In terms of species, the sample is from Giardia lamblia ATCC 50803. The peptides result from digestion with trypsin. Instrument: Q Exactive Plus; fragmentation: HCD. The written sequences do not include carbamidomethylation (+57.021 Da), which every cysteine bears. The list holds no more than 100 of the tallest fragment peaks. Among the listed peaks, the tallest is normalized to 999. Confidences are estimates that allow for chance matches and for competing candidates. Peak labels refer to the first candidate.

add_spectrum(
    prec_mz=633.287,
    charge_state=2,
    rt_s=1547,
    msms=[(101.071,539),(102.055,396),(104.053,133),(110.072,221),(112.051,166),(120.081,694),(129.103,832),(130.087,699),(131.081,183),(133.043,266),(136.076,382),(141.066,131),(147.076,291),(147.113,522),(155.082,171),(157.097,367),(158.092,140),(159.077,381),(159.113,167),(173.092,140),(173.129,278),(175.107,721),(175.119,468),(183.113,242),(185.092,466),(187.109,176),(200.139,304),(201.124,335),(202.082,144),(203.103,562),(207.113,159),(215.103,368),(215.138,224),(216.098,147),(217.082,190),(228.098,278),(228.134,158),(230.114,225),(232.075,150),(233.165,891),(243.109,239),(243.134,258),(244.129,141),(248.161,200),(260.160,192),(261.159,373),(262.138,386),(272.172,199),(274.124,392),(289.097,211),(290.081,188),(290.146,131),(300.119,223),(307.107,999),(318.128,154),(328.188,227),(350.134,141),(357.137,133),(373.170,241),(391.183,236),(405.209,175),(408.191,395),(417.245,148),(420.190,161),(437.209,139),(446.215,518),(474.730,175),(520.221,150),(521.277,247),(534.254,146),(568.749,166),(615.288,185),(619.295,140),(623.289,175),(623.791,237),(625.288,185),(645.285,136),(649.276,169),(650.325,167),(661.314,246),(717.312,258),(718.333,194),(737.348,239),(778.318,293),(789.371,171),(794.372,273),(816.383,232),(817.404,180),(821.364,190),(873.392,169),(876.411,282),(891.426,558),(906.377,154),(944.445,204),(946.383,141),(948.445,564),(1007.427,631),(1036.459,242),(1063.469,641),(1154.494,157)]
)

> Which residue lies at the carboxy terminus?
K, lysine.

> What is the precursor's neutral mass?
1264.559 Da, found by subtracting 1.00728 from the m/z and multiplying the difference by 2.

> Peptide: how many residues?
Length: 12 residues.

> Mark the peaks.
y1-H2O 129.103, a2 175.107, y1-NH3 130.087, y10 1063.469, y9 948.445, b2 203.103, y8 891.426, y1 147.113, y8^2+ 446.215, b2-H2O 185.092, Imm-E 102.055, y3 408.191, y7 794.372, Imm-C(cam) 133.043, y4 521.277, y6 737.348, b3-H2O 300.119, y2 248.161, y9^2+ 474.730, b3 318.128, y8-H2O^2+ 437.209, b4-H2O 357.137

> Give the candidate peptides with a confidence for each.
1) TTDGPGSEICTK (99%)

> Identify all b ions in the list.
b2 and b3.